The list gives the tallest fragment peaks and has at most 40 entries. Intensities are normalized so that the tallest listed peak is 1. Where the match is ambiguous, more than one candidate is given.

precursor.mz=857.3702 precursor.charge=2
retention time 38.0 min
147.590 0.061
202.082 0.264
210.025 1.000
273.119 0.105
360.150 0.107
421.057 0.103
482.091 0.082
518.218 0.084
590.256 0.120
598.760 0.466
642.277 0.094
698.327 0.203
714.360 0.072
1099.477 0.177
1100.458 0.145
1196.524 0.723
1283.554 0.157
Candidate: SNASASPPSGC[Carbamidomethyl]PMHEGK
P(correct): 90%
Elemental formula: C68H108N22O26S2; Calculated monoisotopic mass: 1712.7247 Da; Intensity explained: 56%; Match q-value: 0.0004; Protein: Holocytochrome c-type synthase (HCCS, P53701); Protein positions: 15-31; Termini: one end was not made by the enzyme; Order not fixed by the main ion series: S1-N2, P7-C11, P12-K17
Labelled peaks: b_2 = 202.082, b_3 = 273.119, b_4 = 360.150, b_6 = 518.218, y_11++ = 598.760, y_12++ = 642.277, y_6 = 698.327, y_11 = 1196.524, y_12 = 1283.554

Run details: The study covers Homo sapiens and Mus musculus. Digestion: trypsin. Instrument = Q Exactive.